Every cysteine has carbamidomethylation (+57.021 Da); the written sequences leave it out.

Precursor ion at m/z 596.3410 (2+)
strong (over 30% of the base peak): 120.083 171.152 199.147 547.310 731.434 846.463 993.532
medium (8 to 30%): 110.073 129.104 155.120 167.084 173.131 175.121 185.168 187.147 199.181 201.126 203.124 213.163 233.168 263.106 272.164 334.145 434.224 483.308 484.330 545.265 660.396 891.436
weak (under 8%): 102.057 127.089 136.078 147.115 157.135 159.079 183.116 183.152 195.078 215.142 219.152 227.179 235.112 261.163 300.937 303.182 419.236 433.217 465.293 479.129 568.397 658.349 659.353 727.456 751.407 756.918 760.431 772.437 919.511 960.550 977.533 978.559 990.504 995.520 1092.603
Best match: VVFDAIIMQR, probability 0.99
Precursor mass error: +16.2 ppm; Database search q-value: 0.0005
Peak assignments:
120.083 immonium F
171.152 a2
175.121 y1
199.147 b2
227.179 internal II
235.112 internal FD-28
263.106 internal FD
303.182 y2
334.145 internal FDA
433.217 internal VFDA
434.224 y3
547.310 y4
660.396 y5
731.434 y6
846.463 y7
993.532 y8
1092.603 y9

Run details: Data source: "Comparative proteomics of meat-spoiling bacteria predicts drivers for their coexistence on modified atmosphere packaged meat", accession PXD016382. Recorded for this sample: material: bacterial cells; medium: meat simulation medium; time: exponential growth phase. The proteins were cleaved with trypsin. Instrument: Q Exactive HF-X (fragmentation by HCD).